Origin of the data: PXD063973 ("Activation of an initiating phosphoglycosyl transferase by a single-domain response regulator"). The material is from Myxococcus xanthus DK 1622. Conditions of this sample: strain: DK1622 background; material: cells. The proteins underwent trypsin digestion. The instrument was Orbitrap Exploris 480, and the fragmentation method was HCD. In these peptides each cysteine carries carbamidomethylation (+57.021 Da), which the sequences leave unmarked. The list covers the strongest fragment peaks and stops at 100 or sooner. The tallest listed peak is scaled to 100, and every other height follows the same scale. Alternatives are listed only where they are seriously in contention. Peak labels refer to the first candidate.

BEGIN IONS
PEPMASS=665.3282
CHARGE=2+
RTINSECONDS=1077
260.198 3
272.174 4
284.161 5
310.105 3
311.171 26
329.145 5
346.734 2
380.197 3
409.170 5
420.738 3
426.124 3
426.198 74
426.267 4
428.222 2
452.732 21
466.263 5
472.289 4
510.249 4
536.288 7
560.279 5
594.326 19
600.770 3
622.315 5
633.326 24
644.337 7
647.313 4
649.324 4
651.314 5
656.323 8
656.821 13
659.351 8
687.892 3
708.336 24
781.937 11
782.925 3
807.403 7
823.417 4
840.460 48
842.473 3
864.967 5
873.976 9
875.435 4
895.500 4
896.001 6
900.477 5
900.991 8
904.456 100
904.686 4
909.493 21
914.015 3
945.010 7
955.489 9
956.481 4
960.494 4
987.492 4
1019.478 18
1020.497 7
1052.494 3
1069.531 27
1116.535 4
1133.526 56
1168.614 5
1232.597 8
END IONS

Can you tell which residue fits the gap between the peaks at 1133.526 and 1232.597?
The residue mass of valine (V) is 99.068, which matches the gap of 99.071.

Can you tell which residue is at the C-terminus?
R = arginine.

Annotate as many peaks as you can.
m/z 536.288: y4
m/z 651.314: y5 +D
m/z 708.336: y6 +G
m/z 807.403: y7 +V
m/z 904.456: y8 +P
m/z 452.732: y8(2+)
m/z 1019.478: y9 +D
m/z 510.249: y9(2+)
m/z 1133.526: y10 +N
m/z 1232.597: y11 +V
m/z 311.171: b3 +PVN
m/z 426.198: b4 +D
m/z 622.315: b6 +PV
m/z 472.289: y4-CH4SO
m/z 644.337: y6-CH4SO
m/z 840.460: y8-CH4SO
m/z 955.489: y9-CH4SO
m/z 1069.531: y10-CH4SO
m/z 409.170: b4-NH3
m/z 594.326: a6
m/z 633.326: precursor-CH4SO(2+)
m/z 656.323: precursor-H2O(2+)
m/z 329.145: internal VND

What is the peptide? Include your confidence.
1. PVNDPVGDM(ox)LTR: 99%

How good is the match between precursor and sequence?
Since the calculated m/z is 665.3270, the error works out to +1.8 ppm.

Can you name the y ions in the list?
y4, y5, y6, y7, y8, y9, y10 and y11.